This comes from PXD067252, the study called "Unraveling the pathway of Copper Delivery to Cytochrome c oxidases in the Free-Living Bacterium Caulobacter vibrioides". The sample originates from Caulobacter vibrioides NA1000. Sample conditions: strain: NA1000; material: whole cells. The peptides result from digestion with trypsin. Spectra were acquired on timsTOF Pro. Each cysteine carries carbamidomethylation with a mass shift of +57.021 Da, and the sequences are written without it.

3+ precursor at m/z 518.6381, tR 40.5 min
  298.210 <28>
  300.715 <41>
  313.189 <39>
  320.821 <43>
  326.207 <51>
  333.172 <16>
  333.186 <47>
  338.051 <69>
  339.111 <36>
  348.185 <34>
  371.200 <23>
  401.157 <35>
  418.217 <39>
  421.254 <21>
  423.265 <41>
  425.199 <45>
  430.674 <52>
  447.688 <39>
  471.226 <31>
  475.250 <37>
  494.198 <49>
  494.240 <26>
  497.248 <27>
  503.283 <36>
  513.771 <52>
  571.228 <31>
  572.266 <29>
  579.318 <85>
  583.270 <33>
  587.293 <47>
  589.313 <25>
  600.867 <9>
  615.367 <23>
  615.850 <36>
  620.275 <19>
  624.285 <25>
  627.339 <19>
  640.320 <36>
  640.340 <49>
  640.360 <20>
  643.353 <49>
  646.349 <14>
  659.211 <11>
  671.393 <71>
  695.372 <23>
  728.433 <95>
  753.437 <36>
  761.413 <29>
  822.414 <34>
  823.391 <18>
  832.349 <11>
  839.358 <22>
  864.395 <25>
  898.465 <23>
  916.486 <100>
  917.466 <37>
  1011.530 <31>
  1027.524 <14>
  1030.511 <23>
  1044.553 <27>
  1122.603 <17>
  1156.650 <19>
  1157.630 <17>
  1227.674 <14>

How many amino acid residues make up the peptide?
14 residues long.

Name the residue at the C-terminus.
Lysine, i.e. K.

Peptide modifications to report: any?
Yes, it has deamidation on Q13.

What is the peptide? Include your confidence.
#1 VLIALQYIHGIGQ(+0.98)K (0.95)

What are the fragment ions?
{"y3": 333.172, "y5": 503.283, "y6": 640.340, "y7": 753.437, "y8": 916.486, "y9": 1044.553, "y10": 1157.630, "y10++": 579.318, "y9-NH3": 1027.524, "int LIA": 298.210, "int ALQ": 313.189, "int IHGI": 421.254}